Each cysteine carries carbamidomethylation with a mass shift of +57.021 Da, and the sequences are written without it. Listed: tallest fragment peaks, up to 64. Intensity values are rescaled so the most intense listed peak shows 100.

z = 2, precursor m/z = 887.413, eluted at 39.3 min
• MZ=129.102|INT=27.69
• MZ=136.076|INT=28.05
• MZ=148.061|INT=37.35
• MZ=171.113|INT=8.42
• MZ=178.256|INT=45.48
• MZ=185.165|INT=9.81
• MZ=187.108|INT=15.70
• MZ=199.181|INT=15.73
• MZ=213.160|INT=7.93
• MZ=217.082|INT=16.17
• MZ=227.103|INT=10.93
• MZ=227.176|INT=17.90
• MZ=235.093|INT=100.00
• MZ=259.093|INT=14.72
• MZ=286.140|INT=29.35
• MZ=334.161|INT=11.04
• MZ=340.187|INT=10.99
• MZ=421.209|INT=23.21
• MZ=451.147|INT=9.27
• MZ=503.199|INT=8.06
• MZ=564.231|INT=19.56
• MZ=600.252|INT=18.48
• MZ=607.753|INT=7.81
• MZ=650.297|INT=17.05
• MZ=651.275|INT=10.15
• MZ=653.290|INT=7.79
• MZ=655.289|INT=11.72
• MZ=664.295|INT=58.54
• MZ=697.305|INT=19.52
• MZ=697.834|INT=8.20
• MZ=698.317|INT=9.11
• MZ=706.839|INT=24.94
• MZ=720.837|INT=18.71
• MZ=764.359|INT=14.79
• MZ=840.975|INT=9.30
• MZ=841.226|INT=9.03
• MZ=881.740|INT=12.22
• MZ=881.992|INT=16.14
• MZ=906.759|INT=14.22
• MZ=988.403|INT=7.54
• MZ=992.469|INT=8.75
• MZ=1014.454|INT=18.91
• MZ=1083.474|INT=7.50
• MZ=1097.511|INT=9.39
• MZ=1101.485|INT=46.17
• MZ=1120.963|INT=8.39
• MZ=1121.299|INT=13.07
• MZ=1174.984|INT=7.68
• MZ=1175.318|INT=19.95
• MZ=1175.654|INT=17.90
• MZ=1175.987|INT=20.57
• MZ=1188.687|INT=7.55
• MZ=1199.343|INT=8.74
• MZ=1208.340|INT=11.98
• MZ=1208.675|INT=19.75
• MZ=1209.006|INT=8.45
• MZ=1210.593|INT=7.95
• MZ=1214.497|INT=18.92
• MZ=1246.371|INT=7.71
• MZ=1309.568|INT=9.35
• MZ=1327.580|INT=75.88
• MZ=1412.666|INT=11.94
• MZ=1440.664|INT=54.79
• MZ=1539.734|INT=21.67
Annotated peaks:
mz,ion
148.061,y1+
235.093,y2+
334.161,y3+
1097.511,y10+
1210.593,y11+
171.113,b2+
286.140,b3+
564.231,b5+
1014.454,b9+
1101.485,b10+
1327.580,b12+
664.295,b12++
1440.664,b13+
720.837,b13++
1539.734,b14+
217.082,y2-H2O+
1083.474,b10-H2O+
1309.568,b12-H2O+
655.289,b12-H2O++
1412.666,a13+
185.165,internal-LV-CO
187.108,internal-VS
213.160,internal-LV
227.103,internal-PE
340.187,internal-PEL
451.147,internal-GDYD
136.076,imm. Y
Peptide call: LGDYDLAEHSPELVSE [99%]
Modified residues: none
Elemental formula: C77H116N18O30
Matched intensity: 55%
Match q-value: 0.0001
Source protein: Band 4.1-like protein 5 (EPB41L5, Q9HCM4)
Location: 171-186
Residues whose order the peaks leave open: L1-G2, Y4-D5, A7-H9, P11-E12

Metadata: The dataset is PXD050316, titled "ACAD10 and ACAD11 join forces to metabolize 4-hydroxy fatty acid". Taxonomy: Homo sapiens. The sample: material: cell lysate affinity pull-down; extract: anti-HA pull-down. The digestion used Glu-C. Which instrument and fragmentation? Orbitrap Fusion Lumos and HCD.